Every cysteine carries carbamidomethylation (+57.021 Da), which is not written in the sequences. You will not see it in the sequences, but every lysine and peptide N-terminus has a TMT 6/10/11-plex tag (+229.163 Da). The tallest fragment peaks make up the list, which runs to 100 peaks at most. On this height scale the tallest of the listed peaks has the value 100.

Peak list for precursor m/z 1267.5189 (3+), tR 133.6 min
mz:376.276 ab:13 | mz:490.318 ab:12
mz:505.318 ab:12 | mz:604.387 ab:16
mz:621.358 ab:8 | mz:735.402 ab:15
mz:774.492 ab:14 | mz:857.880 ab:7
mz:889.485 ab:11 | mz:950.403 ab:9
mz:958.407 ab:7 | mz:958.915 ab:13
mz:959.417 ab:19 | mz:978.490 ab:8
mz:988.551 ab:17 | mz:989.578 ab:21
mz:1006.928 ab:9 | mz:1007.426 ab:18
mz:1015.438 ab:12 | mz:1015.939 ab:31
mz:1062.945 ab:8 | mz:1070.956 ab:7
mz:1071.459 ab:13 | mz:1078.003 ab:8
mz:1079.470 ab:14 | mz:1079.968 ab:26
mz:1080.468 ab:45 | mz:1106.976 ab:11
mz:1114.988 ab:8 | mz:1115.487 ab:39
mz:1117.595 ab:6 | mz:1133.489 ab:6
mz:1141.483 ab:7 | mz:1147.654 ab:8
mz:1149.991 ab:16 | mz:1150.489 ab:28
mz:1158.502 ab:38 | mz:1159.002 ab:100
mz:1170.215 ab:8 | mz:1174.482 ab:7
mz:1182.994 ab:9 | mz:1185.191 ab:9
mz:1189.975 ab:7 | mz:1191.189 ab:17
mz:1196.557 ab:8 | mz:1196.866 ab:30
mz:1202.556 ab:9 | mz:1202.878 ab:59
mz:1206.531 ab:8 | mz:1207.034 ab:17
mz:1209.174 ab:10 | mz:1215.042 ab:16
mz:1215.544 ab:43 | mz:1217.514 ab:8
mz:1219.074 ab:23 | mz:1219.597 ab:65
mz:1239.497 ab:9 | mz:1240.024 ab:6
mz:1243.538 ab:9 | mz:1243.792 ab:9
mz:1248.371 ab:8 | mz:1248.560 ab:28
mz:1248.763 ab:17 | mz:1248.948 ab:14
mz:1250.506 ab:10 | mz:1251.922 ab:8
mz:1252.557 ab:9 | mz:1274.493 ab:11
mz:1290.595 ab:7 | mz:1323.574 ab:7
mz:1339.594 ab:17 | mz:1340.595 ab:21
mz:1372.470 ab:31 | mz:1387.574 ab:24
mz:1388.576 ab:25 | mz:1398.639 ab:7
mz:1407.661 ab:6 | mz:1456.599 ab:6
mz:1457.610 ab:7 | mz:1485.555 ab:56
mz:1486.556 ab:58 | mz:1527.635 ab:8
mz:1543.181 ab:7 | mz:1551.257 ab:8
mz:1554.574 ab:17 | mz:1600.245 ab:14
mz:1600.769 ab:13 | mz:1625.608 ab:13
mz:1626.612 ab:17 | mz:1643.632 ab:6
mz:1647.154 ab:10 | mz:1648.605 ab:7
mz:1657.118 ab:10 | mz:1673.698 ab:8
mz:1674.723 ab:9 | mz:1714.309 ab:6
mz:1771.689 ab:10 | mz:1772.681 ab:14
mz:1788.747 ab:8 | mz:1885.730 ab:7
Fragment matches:
376.276  y1
490.318  y2
621.358  y3
735.402  y4
857.880  y12 2+
958.407  y14 2+
958.915  y14 2+ 13C
959.417  y14 2+ 13C2
978.490  y6
1006.928  y15-NH3 2+
1007.426  y15-NH3 2+ 13C
1015.438  y15 2+
1070.956  y16-NH3 2+
1071.459  y16-NH3 2+ 13C
1079.470  y16 2+
1079.968  y16 2+ 13C
1080.468  y16 2+ 13C2
1114.988  y17 2+
1149.991  y18-NH3 2+
1150.489  y18-NH3 2+ 13C
1158.502  y18 2+
1159.002  y18 2+ 13C
1206.531  y19-NH3 2+
1207.034  y19-NH3 2+ 13C
1215.042  y19 2+
1215.544  y19 2+ 13C
1252.557  y8
1274.493  b9-H3PO4
1339.594  y9
1340.595  y9 13C
1372.470  b9
1387.574  b10-H3PO4
1388.576  b10-H3PO4 13C
1485.555  b10
1486.556  b10 13C
1554.574  b11-H2O
1625.608  b12-H2O
1626.612  b12-NH3
1643.632  b12
1673.698  b13-H3PO4
1771.689  b13
1772.681  b13 13C
1885.730  b14
Call: S[+79.9663]IGS[+79.9663]DDT[+79.9663]NILSAQNSNNNFSCNNENMNK
Confidence: 70%
Could also be: none
Measured neutral mass: 3799.535 Da

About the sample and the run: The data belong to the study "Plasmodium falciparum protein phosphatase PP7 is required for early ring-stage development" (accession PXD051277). The material is from Plasmodium falciparum 3D7. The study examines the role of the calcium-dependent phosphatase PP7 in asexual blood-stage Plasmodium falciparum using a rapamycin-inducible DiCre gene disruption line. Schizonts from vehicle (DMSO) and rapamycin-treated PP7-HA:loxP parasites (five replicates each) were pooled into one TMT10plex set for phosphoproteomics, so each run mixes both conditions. Sample details: strain: 3D7 DiCre PP7-HA:loxP; material: schizonts (saponin-lysed parasite pellet); medium: RPMI 1640 with Albumax II in human erythrocytes; extract: SMOAC phosphopeptide enrichment, basic reversed-phase fractionation; tmt channels: vehicle (DMSO) vs rapamycin-induced PP7 disruption, 5 each; fraction: fraction 4. The protease used was trypsin. Precursors were fragmented using CID; instrument: Orbitrap Eclipse.